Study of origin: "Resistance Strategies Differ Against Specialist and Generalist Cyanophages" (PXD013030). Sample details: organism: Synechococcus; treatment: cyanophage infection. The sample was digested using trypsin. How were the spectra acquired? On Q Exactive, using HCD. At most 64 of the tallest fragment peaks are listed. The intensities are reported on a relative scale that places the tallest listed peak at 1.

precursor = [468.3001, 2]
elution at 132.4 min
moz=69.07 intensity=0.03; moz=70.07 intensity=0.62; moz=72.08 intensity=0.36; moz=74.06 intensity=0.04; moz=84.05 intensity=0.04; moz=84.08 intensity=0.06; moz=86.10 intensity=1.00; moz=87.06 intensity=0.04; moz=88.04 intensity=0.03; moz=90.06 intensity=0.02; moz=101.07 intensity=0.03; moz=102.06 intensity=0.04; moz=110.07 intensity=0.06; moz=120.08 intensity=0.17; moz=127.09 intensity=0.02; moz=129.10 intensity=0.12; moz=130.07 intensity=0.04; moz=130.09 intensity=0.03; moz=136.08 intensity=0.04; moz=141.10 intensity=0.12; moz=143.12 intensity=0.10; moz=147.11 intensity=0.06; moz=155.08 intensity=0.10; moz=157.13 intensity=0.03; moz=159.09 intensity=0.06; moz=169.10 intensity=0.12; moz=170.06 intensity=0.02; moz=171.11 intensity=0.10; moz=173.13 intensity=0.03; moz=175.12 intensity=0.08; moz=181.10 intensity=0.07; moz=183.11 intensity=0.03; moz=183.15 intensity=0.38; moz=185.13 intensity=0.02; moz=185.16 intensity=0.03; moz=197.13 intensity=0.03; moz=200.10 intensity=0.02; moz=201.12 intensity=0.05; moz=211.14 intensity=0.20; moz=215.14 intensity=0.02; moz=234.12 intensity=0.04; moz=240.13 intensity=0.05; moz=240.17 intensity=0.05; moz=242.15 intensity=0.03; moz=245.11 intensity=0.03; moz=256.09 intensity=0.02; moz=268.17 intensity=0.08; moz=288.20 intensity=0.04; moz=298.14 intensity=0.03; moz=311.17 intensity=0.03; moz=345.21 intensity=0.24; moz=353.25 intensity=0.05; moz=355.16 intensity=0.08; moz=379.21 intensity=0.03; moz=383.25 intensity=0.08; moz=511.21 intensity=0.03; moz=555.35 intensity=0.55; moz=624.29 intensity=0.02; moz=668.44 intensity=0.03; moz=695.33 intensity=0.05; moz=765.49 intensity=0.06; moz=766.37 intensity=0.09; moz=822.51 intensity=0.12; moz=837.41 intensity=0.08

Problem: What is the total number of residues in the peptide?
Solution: Its length is 9 residues.

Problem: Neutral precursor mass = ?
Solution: Neutral mass: 934.586 Da; formula: (m/z − 1.00728) × 2.

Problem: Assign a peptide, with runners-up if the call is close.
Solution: IGPIPLPTK
Assignment confidence: very strong

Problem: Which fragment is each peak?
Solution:
| m/z | ion |
|---|---|
| 70.07 | Imm-P |
| 74.06 | Imm-T |
| 84.08 | Imm-K-NH3 |
| 86.10 | Imm-L/I |
| 127.09 | int GP-CO |
| 129.10 | y1-H2O |
| 130.09 | y1-NH3 |
| 143.12 | a2 |
| 147.11 | y1 |
| 155.08 | int GP |
| 171.11 | b2 |
| 183.15 | int PI-CO |
| 211.14 | int PI |
| 240.17 | a3 |
| 268.17 | b3 |
| 345.21 | y3 |
| 383.25 | y7^2 |
| 555.35 | y5 |
| 668.44 | y6 |
| 765.49 | y7 |
| 822.51 | y8 |

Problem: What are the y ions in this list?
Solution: y1, y3, y5, y6, y7 and y8.

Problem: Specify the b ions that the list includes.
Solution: b2 and b3.

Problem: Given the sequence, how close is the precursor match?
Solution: Computed m/z 468.2999, giving +0.5 ppm error.

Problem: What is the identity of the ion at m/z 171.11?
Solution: The identity of the m/z 171.11 peak is b2: the first 2 residues (IG), charge 1+.